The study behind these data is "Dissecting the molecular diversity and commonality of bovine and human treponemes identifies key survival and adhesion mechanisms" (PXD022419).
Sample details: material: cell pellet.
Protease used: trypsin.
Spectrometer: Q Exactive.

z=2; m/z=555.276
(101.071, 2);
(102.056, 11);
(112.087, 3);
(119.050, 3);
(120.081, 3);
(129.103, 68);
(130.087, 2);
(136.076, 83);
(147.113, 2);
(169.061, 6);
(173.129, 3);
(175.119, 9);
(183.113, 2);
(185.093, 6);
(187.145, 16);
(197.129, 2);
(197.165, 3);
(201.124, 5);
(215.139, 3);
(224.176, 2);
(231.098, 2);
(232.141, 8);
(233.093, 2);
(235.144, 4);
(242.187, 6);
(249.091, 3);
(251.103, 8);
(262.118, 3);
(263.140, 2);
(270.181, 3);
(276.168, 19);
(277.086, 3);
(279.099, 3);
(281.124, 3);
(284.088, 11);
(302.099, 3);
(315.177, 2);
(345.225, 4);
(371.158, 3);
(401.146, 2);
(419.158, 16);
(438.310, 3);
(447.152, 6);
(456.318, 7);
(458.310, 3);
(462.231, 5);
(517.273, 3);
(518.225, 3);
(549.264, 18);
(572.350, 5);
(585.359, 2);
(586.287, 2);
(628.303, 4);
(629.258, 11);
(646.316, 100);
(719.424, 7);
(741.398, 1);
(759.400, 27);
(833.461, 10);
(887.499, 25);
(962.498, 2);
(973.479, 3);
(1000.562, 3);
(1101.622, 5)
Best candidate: M[Oxidation]ENFNLIGR (0.90)
Intensity explained: 12%
Annotated peaks: 102.06 = E immonium | 112.09 = R-NH3 immonium | 120.08 = F immonium | 175.12 = y1 | 232.14 = y2 | 249.09 = a2 | 277.09 = b2 | 345.23 = y3 | 458.31 = y4 | 572.35 = y5 | 719.42 = y6 | 833.46 = y7 | 962.50 = y8
Probably co-isolated: EGDYVTIKLPSGETR (3+), giving 276.17 = y2 | 302.10 = b3 | 462.23 = y4 | 549.26 = y5 | 646.32 = y6 | 759.40 = y7 | 887.50 = y8 | 1101.62 = y10